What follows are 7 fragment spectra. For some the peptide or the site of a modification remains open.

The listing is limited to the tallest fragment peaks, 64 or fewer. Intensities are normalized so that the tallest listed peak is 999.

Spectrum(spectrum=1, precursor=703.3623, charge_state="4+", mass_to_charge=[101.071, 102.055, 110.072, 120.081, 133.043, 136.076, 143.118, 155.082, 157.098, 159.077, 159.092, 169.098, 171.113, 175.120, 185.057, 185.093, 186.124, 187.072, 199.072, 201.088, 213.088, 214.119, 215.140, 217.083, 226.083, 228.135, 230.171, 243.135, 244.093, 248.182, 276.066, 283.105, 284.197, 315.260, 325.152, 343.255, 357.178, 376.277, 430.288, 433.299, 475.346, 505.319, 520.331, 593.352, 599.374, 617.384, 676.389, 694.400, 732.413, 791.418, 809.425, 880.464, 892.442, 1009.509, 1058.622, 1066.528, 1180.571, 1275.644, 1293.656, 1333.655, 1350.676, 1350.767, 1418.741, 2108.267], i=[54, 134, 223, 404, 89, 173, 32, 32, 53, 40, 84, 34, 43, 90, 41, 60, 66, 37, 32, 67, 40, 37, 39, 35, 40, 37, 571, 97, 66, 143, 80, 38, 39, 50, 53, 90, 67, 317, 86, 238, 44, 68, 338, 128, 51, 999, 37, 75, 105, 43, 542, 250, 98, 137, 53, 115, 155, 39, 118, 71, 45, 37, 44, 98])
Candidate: [TMT6plex]-ISYTDAEGNLGLLENVC[Carbamidomethyl]DPSGK[TMT6plex]
Reliability: firm, 99%
PTMs: a TMT 6/10/11-plex tag on the N-terminus, carbamidomethylation on C17 and a TMT 6/10/11-plex tag on K22
Molecular formula: C115[13C]8H198N28[15N]2O42S
Theoretical neutral mass: 2809.4210 Da
Mass error: -0.3 ppm
Stretches of unproven order: L12-V16
Identified fragments: 102.055 [imm. E], 133.043 [imm. C(cam)], 136.076 [imm. Y], 143.118 [LG-CO internal], 157.098 [PS-CO internal], 159.077 [DA-CO internal], 171.113 [LG internal], 185.093 [PS internal], 186.124 [NV-CO internal], 187.072 [DA internal], 199.072 [TD-H2O internal], 201.088 [AE internal], 213.088 [DP internal], 214.119 [NV internal], 215.140 [LE-CO internal], 217.083 [TD internal], 226.083 [EN-H2O internal], 228.135 [NL internal], 230.171 [whole tag], 243.135 [LE internal], 244.093 [EN internal], 276.066 [C[Carbamidomethyl]D internal], 284.197 [LGL internal], 315.260 [a1], 343.255 [b1], 357.178 [LEN internal], 376.277 [y1], 430.288 [b2], 433.299 [y2], 520.331 [y3], 593.352 [b3], 599.374 [y4-H2O], 617.384 [y4], 676.389 [b4-H2O], 694.400 [b4], 732.413 [y5], 791.418 [b5-H2O], 809.425 [b5], 880.464 [b6], 892.442 [y6], 1009.509 [b7], 1066.528 [b8], 1180.571 [b9], 1275.644 [b10-H2O], 1293.656 [b10], 1333.655 [b11-NH3], 1350.676 [b11]

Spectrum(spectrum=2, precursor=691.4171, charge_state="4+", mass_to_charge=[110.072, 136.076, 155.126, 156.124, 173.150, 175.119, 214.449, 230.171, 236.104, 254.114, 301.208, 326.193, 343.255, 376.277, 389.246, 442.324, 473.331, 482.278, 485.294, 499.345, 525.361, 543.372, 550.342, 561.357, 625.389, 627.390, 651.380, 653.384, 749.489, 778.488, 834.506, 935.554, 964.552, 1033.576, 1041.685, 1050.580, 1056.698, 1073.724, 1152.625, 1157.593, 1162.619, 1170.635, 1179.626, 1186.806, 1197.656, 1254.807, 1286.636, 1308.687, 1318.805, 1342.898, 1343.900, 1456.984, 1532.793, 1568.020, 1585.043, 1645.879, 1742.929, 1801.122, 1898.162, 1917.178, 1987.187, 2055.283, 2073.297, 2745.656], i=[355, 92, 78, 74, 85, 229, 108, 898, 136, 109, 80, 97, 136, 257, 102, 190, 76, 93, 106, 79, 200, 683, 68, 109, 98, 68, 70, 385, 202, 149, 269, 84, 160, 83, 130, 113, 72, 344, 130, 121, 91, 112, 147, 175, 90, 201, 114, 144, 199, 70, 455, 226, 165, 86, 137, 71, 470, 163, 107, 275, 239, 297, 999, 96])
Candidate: [TMT6plex]-LVTPHGESEQIGVIPSK[TMT6plex]K[TMT6plex]R
Reliability: firm, 99%
PTMs: a TMT 6/10/11-plex tag on the N-terminus, a TMT 6/10/11-plex tag on K17 and a TMT 6/10/11-plex tag on K18
Molecular formula: C115[13C]12H215N30[15N]3O34
Theoretical neutral mass: 2761.6423 Da
Mass error: -1.1 ppm
Stretches of unproven order: P4-H5, Q10-I11, G12-V13, P15-K18
Identified fragments: 110.072 [imm. H], 175.119 [y1], 230.171 [whole tag], 343.255 [b1], 389.246 [b5++], 442.324 [b2], 482.278 [b7++], 525.361 [b3-H2O], 543.372 [b3], 834.506 [b6], 1050.580 [b8], 1056.698 [y5-NH3], 1073.724 [y5], 1179.626 [b9], 1186.806 [y6], 1342.898 [y8]

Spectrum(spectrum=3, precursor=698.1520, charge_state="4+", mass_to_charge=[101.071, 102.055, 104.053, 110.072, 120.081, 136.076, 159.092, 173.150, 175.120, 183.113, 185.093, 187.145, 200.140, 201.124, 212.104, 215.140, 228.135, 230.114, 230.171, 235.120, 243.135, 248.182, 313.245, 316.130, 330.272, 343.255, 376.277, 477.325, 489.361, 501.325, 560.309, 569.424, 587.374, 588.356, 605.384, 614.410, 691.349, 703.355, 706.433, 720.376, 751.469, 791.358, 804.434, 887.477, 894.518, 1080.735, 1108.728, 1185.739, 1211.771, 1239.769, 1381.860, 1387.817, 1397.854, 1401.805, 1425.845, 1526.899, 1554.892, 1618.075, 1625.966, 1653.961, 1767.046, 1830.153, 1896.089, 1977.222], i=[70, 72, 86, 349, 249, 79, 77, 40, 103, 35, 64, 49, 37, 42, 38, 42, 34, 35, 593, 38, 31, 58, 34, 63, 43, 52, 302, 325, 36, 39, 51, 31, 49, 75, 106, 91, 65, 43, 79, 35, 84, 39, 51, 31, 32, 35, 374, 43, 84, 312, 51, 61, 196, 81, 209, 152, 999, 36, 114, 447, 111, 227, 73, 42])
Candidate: [TMT6plex]-LTGLHK[TMT6plex]MWEVLESTTQTK[TMT6plex]
Reliability: firm, 99%
PTMs: a TMT 6/10/11-plex tag on the N-terminus, a TMT 6/10/11-plex tag on K6 and a TMT 6/10/11-plex tag on K18
Molecular formula: C117[13C]12H212N27[15N]3O35S
Theoretical neutral mass: 2788.5766 Da
Mass error: +0.8 ppm
Stretches of unproven order: T2-G3, S13-T14
Identified fragments: 101.071 [imm. Q], 102.055 [imm. E], 104.053 [imm. M], 110.072 [imm. H], 159.092 [imm. W], 212.104 [TQ-H2O internal], 215.140 [LE-CO internal], 230.114 [TQ internal], 230.171 [whole tag], 243.135 [LE internal], 316.130 [WE internal], 343.255 [b1], 376.277 [y1], 477.325 [y2], 501.325 [b3], 560.309 [y8-NH3++], 587.374 [y3-H2O], 588.356 [y3-NH3], 605.384 [y3], 614.410 [b4], 706.433 [y4], 751.469 [b5], 804.434 [K[TMT6plex]MWE internal], 894.518 [y6], 1080.735 [a6], 1108.728 [b6], 1211.771 [a7], 1239.769 [b7], 1397.854 [a8], 1425.845 [b8], 1526.899 [a9], 1554.892 [b9], 1625.966 [a10], 1653.961 [b10], 1767.046 [b11], 1896.089 [b12]

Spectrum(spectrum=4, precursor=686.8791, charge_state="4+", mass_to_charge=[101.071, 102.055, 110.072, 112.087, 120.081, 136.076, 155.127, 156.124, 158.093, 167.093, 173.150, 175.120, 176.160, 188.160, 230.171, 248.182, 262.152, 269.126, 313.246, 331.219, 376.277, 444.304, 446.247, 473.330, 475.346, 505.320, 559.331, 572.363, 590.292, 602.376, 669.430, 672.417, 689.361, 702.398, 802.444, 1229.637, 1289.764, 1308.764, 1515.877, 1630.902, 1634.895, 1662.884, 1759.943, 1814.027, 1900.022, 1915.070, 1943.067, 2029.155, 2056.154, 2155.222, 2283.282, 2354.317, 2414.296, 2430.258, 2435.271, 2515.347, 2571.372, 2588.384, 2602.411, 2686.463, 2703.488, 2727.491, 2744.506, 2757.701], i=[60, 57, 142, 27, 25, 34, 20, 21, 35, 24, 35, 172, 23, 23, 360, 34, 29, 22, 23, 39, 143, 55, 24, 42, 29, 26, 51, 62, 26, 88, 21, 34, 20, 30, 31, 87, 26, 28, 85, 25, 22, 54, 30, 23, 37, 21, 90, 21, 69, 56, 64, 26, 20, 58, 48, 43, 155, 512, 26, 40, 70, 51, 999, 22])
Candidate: [TMT6plex]-TLQQEREDLNK[TMT6plex]ELVQASER
Reliability: firm, 99%
PTMs: a TMT 6/10/11-plex tag on the N-terminus and a TMT 6/10/11-plex tag on K11
Molecular formula: C110[13C]8H200N32[15N]2O40
Theoretical neutral mass: 2743.4870 Da
Mass error: +0.1 ppm
Stretches of unproven order: Q4-R6, L9-K11, S17-E18
Identified fragments: 101.071 [imm. Q], 102.055 [imm. E], 112.087 [imm. R-NH3], 158.093 [y1-NH3], 175.120 [y1], 230.171 [whole tag], 331.219 [b1], 444.304 [b2], 572.363 [b3], 590.292 [y5], 689.361 [y6], 802.444 [y7], 1229.637 [b8], 1515.877 [y11], 1630.902 [y12], 1759.943 [y13], 1814.027 [b11], 1915.070 [a12], 1943.067 [b12], 2056.154 [b13], 2155.222 [b14], 2283.282 [b15], 2354.317 [b16], 2414.296 [y18], 2744.506 [parent]

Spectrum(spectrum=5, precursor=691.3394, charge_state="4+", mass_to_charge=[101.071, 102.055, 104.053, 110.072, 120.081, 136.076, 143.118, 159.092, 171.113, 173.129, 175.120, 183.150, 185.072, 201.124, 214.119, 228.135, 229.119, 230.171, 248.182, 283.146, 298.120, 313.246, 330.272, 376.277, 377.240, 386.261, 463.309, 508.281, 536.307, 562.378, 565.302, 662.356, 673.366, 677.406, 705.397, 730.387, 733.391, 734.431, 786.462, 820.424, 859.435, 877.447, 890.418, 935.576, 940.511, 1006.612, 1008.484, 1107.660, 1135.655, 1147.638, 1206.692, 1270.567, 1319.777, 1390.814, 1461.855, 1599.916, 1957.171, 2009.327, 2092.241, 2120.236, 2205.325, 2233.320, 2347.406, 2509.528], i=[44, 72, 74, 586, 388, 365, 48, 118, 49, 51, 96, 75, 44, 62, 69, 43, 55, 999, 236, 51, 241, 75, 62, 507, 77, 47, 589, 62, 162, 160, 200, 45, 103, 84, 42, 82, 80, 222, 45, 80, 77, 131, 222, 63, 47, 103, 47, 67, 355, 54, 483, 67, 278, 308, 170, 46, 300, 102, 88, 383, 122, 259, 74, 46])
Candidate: [TMT6plex]-FMGPASGMNM[Oxidation]SGMGGLGSLGDVSK[TMT6plex]
Reliability: tentative, 50%
Runners-up: [TMT6plex]-FMGPASGMNMSGM[Oxidation]GGLGSLGDVSK[TMT6plex] - tentative, 45%
The fragments leave the site open.
Identified fragments (first sequence): 104.053 [imm. M], 120.081 [imm. F], 228.135 [GGL internal], 230.171 [whole tag], 376.277 [y1], 377.240 [b1], 463.309 [y2], 508.281 [b2], 562.378 [y3], 565.302 [b3], 662.356 [b4], 677.406 [y4], 705.397 [a5], 733.391 [b5], 734.431 [y5], 820.424 [b6], 859.435 [b7-H2O], 877.447 [b7], 1008.484 [b8]

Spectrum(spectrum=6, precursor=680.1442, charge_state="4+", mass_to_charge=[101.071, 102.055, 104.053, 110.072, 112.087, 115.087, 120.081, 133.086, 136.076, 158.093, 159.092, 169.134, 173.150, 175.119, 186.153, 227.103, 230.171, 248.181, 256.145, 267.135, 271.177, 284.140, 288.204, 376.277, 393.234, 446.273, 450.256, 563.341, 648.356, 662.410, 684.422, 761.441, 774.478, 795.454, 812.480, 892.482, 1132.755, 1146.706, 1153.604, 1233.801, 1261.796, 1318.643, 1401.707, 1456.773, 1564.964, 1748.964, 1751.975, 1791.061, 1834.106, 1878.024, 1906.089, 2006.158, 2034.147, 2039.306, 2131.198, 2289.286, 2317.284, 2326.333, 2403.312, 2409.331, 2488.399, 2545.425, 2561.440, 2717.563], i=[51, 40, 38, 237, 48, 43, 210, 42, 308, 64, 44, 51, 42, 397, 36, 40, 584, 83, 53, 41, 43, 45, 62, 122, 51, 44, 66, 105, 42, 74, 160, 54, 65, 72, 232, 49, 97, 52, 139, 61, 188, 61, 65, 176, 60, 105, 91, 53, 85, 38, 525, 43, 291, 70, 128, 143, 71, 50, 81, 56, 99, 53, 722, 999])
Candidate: [TMT6plex]-YGIVLK[TMT6plex]EFRPEDQPWLLR
Reliability: firm, 99%
PTMs: a TMT 6/10/11-plex tag on the N-terminus and a TMT 6/10/11-plex tag on K6
Molecular formula: C123[13C]8H203N29[15N]2O31
Theoretical neutral mass: 2716.5470 Da
Mass error: +0.2 ppm
Stretches of unproven order: L5-K6, F8-R9, P10-E11
Identified fragments: 101.071 [imm. Q], 102.055 [imm. E], 112.087 [imm. R-NH3], 120.081 [imm. F], 136.076 [imm. Y], 158.093 [y1-NH3], 159.092 [imm. W], 175.119 [y1], 227.103 [PE internal], 230.171 [whole tag], 256.145 [PW-CO internal], 271.177 [y2-NH3], 284.140 [PW internal], 288.204 [y2], 393.234 [b1], 450.256 [b2], 563.341 [b3], 662.410 [b4], 684.422 [y5], 774.478 [b9-NH3++], 795.454 [y6-NH3], 812.480 [y6], 1132.755 [b6], 1153.604 [y9], 1233.801 [a7], 1261.796 [b7], 1456.773 [y11], 1564.964 [b9], 1791.061 [b11], 1906.089 [b12], 2006.158 [a13], 2034.147 [b13], 2131.198 [b14], 2289.286 [a15], 2317.284 [b15], 2717.563 [parent]

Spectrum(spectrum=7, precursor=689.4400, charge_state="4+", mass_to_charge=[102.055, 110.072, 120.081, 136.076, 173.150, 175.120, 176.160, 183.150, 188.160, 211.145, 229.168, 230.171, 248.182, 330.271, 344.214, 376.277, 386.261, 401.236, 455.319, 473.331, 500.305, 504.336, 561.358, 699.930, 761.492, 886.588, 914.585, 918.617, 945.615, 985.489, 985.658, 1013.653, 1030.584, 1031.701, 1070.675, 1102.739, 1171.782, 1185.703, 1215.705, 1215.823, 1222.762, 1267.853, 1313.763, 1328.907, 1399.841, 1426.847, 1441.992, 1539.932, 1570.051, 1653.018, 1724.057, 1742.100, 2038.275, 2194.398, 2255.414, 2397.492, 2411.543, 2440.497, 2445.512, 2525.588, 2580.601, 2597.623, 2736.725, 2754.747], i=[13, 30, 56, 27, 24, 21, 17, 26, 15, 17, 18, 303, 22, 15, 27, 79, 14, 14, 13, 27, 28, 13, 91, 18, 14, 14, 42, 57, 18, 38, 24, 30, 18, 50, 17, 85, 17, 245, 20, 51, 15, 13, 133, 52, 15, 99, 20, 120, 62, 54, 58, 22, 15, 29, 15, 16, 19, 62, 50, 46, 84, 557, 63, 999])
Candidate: [TMT6plex]-NGVGK[TMT6plex]VGDQILLAIK[TMT6plex]GQK[TMT6plex]
Reliability: firm, 99%
PTMs: a TMT 6/10/11-plex tag on the N-terminus, a TMT 6/10/11-plex tag on K5, a TMT 6/10/11-plex tag on K15 and a TMT 6/10/11-plex tag on K18
Molecular formula: C113[13C]16H224N28[15N]4O32
Theoretical neutral mass: 2753.7303 Da
Mass error: +0.2 ppm
Stretches of unproven order: G4-K5
Identified fragments: 230.171 [whole tag], 344.214 [b1], 376.277 [y1], 401.236 [b2], 500.305 [b3], 504.336 [y2], 561.358 [y3], 886.588 [a5], 914.585 [b5], 918.617 [y4], 985.658 [a6], 1013.653 [b6], 1031.701 [y5], 1070.675 [b7], 1102.739 [y6], 1185.703 [b8], 1215.823 [y7], 1313.763 [b9], 1328.907 [y8], 1426.847 [b10], 1441.992 [y9], 1539.932 [b11], 1570.051 [y10], 1653.018 [b12], 1724.057 [b13], 1742.100 [y12], 2194.398 [b15], 2411.543 [y17], 2754.747 [parent]

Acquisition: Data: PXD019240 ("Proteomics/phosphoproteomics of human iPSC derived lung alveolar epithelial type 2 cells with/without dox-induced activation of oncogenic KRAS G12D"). Material from Homo sapiens was analysed. The digest was prepared with trypsin. The mass spectrometer used for acquisition was Q Exactive HF-X. Fragment m/z values are singly charged equivalents where a charge could be assigned, and as recorded otherwise.